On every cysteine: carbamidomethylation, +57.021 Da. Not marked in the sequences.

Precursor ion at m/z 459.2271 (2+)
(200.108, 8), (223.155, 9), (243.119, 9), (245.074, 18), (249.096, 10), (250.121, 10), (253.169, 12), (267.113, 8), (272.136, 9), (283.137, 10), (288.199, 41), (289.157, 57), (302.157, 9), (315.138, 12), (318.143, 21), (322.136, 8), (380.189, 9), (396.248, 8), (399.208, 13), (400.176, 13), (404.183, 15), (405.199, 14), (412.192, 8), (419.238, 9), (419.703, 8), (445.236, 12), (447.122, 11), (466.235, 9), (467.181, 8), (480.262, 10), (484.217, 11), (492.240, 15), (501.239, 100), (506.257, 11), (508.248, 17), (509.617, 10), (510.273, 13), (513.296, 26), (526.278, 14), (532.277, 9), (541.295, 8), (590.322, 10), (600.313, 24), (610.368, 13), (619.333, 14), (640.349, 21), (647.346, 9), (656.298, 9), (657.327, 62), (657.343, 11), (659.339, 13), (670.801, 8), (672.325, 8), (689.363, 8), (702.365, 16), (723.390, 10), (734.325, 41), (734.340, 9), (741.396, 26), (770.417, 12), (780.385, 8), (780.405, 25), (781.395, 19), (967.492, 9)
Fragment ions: 289.157: y2 | 404.183: y3 | 501.239: y4 | 600.313: y5 | 657.327: y6 | 770.417: y7 | 318.143: b3 | 272.136: y2-NH3 | 484.217: y4-NH3 | 243.119: b2-H2O | 399.208: b4-H2O
Match: M(ox)LGVPDNR
How sure: 0.99
Could also be: none found
Modifications: oxidation on M1; Formula: C37H64N12O13S; Calculated mass: 916.4437 Da; Precursor mass error: -4.4 ppm; Intensity explained: 33%; Backbone bonds with an ion: 6 of 7; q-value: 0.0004; Residues the ladder does not order: N7-R8

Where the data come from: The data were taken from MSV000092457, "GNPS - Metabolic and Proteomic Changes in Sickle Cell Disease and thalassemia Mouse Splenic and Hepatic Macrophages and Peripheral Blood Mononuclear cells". Source organism: Mus musculus. The study asks how macrophage metabolism and proteome are reprogrammed in two mouse models of beta-globin disorders: Berkeley sickle cell mice (Berk-ss) and beta-thalassemia mice (Hbbth3/+). Both are compared with background C57BL6/J mice. Spleen macrophages, liver macrophages and peripheral blood mononuclear cells were profiled by metabolomics and proteomics. Experimental condition: material: spleen macrophages; health: beta-thalassemia; genotype: Hbbth3/+ (heterozygous beta1/beta2 globin deletion). Digested with trypsin. Source instrument: timsTOF Pro 2.